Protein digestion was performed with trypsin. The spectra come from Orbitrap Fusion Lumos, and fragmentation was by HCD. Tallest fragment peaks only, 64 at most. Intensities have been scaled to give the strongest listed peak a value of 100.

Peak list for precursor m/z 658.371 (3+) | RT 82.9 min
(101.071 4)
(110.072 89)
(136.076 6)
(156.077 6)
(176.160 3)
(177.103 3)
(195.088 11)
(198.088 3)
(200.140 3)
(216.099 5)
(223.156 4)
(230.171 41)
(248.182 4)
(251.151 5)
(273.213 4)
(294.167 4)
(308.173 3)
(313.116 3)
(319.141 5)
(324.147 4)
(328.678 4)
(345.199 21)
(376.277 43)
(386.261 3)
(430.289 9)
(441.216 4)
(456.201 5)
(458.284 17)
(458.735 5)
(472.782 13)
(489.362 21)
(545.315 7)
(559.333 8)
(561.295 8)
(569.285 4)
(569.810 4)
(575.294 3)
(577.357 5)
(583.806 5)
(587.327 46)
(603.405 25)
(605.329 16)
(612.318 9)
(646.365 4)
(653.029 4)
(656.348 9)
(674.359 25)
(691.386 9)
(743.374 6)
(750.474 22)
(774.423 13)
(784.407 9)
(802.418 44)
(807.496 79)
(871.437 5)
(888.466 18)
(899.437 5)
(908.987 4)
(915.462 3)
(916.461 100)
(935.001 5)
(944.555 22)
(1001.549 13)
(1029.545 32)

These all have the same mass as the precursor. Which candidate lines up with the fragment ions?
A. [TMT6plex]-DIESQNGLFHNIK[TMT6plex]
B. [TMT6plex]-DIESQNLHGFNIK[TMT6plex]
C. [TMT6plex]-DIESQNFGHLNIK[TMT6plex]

It is B, [TMT6plex]-DIESQNLHGFNIK[TMT6plex].

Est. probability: 0.99
Fragment matches: 376.28 is y1 | 489.36 is y2 | 603.41 is y3 | 750.47 is y4 | 807.50 is y5 | 944.56 is y6 | 472.78 is y6^2 | 345.20 is b1 | 458.28 is b2 | 587.33 is b3 | 674.36 is b4 | 802.42 is b5 | 916.46 is b6 | 1029.55 is b7 | 583.81 is b8^2 | 612.32 is b9^2 | 656.35 is b4-H2O | 784.41 is b5-H2O | 899.44 is b6-NH3 | 575.29 is b8-NH3^2 | 430.29 is a2 | 559.33 is a3 | 646.37 is a4 | 774.42 is a5 | 888.47 is a6 | 1001.55 is a7 | 195.09 is int. HG | 198.09 is int. SQ-H2O | 216.10 is int. SQ | 223.16 is int. LH-CO | 251.15 is int. LH | 308.17 is int. LHG | 319.14 is int. GFN | 456.20 is int. HGFN | 101.07 is immonium Q | 110.07 is immonium H | 230.17 is whole tag